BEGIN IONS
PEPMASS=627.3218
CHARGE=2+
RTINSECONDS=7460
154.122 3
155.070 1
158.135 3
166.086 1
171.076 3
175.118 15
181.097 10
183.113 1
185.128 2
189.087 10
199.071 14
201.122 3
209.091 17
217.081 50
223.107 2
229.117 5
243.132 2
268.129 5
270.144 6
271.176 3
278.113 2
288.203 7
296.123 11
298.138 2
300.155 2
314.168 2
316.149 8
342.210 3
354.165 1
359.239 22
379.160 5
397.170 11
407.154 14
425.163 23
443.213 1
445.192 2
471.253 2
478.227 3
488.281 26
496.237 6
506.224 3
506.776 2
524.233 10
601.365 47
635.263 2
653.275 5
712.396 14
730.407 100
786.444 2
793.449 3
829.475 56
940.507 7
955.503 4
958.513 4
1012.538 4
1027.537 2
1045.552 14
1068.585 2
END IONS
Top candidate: [Gln->pyro-Glu]-QPSEVELEALR
Probability: 99%
Mods: cyclisation to pyroglutamate on the N-terminus
Error: -0.7 ppm
Intensity explained: 92%
Backbone bonds with an ion: 9 of 10
From protein: NAD(P)H dehydrogenase (quinone) (CHLRE_10g456000v5, A8I0H0)
Residues: 254-264
Organism: Chlamydomonas reinhardtii
Neutral mass: 1252.629 Da
Order not shown by the fragments: Q1-P2
Annotated peaks: y6 at 730.41, y7 at 829.48, int(SE) at 217.08, y5 at 601.37, y4 at 488.28, b4 at 425.16, y3 at 359.24, b2 at 209.09, y1 at 175.12, y9 at 1045.55, y6-H2O at 712.40, b4-H2O at 407.15, int(SE-H2O) at 199.07, a4 at 397.17, b3 at 296.12, a2 at 181.10, int(SE-CO) at 189.09, b5 at 524.23, int(SEV) at 316.15, y2 at 288.20, y8-H2O at 940.51, a5 at 496.24, int(EV) at 229.12, a3 at 268.13, b6 at 653.28, y8 at 958.51, y3-NH3 at 342.21, b5-H2O at 506.22, int(EV-CO) at 201.12, y2-NH3 at 271.18, int(LEA) at 314.17, b3-H2O at 278.11, int(SEV-H2O) at 298.14, y9-H2O at 1027.54, int(AL) at 185.13, int(SEVE) at 445.19, y4-NH3 at 471.25, b6-H2O at 635.26, int(EL) at 243.13, int(ELEA) at 443.21

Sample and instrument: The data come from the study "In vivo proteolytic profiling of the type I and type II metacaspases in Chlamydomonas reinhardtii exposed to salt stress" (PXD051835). Species of origin: Chlamydomonas reinhardtii. Digestion of the proteins employed trypsin. The instrument used was Q Exactive HF.